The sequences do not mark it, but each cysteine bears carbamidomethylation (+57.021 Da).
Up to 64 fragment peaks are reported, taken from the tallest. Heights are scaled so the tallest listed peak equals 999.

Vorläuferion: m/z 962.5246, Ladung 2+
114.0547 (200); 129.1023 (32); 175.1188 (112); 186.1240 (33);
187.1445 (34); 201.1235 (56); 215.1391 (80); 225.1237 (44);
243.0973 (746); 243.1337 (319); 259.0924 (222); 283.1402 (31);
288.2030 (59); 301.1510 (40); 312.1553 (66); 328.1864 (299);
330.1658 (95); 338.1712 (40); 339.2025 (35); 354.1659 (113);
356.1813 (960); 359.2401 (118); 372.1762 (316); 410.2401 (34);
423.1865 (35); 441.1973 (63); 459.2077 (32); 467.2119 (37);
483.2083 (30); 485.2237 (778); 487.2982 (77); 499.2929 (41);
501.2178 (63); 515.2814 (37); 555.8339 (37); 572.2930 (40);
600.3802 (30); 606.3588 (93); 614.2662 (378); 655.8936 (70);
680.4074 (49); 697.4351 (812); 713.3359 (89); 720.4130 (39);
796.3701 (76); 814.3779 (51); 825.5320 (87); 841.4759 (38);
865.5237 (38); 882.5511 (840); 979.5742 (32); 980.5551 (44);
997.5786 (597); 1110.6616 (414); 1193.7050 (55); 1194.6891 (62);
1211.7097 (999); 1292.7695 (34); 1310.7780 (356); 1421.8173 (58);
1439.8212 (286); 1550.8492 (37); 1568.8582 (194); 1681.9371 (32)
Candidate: [Acetyl]-AELEEVTLDGKPLQALR, 99%
Molecular formula: C84H142N22O29 | Theoretical neutral mass: 1923.0313 Da | Error: +1.7 ppm | Intensity explained: 98% | Bond coverage: 16 of 16 | Taxon: Homo sapiens
Matched peaks:
| m/z | ion |
|---|---|
| 114.0547 | b1 |
| 175.1188 | y1 |
| 186.1240 | GK internal |
| 187.1445 | TL-CO internal |
| 201.1235 | VT internal |
| 215.1391 | TL internal |
| 225.1237 | EL-H2O internal |
| 243.0973 | b2 |
| 243.1337 | EL internal |
| 259.0924 | EE internal |
| 288.2030 | y2 |
| 301.1510 | DGK internal |
| 312.1553 | EVT-H2O internal |
| 328.1864 | a3 |
| 330.1658 | EVT internal |
| 338.1712 | b3-H2O |
| 339.2025 | PLQ internal |
| 354.1659 | ELE-H2O internal |
| 356.1813 | b3 |
| 359.2401 | y3 |
| 372.1762 | ELE internal |
| 410.2401 | PLQA internal |
| 459.2077 | EEVT internal |
| 467.2119 | b4-H2O |
| 485.2237 | b4 |
| 487.2982 | y4 |
| 499.2929 | y9++ |
| 501.2178 | ELEE internal |
| 555.8339 | y10++ |
| 600.3802 | y5 |
| 606.3588 | y11++ |
| 614.2662 | b5 |
| 655.8936 | y12++ |
| 680.4074 | y6-NH3 |
| 697.4351 | y6 |
| 713.3359 | b6 |
| 720.4130 | y13++ |
| 796.3701 | b7-H2O |
| 814.3779 | b7 |
| 825.5320 | y7 |
| 841.4759 | y15++ |
| 865.5237 | y8-NH3 |
| 882.5511 | y8 |
| 979.5742 | y9-H2O |
| 980.5551 | y9-NH3 |
| 997.5786 | y9 |
| 1110.6616 | y10 |
| 1193.7050 | y11-H2O |
| 1194.6891 | y11-NH3 |
| 1211.7097 | y11 |
| 1292.7695 | y12-H2O |
| 1310.7780 | y12 |
| 1421.8173 | y13-H2O |
| 1439.8212 | y13 |
| 1550.8492 | y14-H2O |
| 1568.8582 | y14 |
| 1681.9371 | y15 |

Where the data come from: In terms of species, the sample is from Homo sapiens. Experimental condition: clinical group: histologically normal; time: adult; material: CD8+ T cells; extract: SDS-PAGE gel protein fractionation; method: gel fractionation, LTQ Orbitrap Elite; fraction: 05. Dissociation method: HCD.